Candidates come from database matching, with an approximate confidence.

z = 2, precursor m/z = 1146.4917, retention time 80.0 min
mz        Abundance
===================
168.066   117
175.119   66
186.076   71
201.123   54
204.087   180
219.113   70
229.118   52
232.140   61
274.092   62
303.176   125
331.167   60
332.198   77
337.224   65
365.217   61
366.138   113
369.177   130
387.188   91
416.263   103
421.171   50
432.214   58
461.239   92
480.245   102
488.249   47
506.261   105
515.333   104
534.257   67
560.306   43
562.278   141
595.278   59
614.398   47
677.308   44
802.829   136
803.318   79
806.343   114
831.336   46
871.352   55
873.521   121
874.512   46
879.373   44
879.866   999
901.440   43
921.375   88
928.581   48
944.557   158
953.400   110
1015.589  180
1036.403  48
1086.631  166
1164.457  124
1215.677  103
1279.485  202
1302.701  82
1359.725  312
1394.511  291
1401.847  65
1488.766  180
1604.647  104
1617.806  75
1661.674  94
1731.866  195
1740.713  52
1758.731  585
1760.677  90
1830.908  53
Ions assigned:
ion	m/z
y15^2+	879.866
y15	1758.731
y11	1394.511
y10	1279.485
y4	562.278
y13^2+	802.829
b4-18	369.177
y9	1164.457
y6	806.343
y16^2+	953.400
a5	506.261
y13	1604.647
PGPLN[+0.9840] internal	480.245
y14	1661.674
b4	387.188
y7	921.375
b5	534.257
y1	175.119
PGPL internal	365.217
y15-17^2+	871.352
a2	201.123
y15-18	1740.713
b2	229.118
y8	1036.403
y14^2+	831.336
y5	677.308
Proposed sequence: DLTGFPGPLN[+0.9840]DQDN[+0.9840]EDC[+57.0215]INR - very strong
PTMs: deamidation on N10, deamidation on N14 and carbamidomethylation on C17; Calculated mass: 2290.9648 Da; Mass error: +1.8 ppm; Matched intensity: 52%; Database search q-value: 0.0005; Protein match: Alpha-2-macroglobulin (A2M, P01023); Protein's organism: Homo sapiens; Precursor neutral mass: 2290.969 Da; Residues whose order the peaks leave open: D1-L2, T3-G4, P8-L9, C17-N19

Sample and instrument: The sample was obtained from Homo sapiens. Experimental condition: material: depleted plasma; treatment: adalimumab; clinical group: axial spondyloarthritis, non-responder. Proteins were subjected to digestion with trypsin. The data come from Q Exactive HF.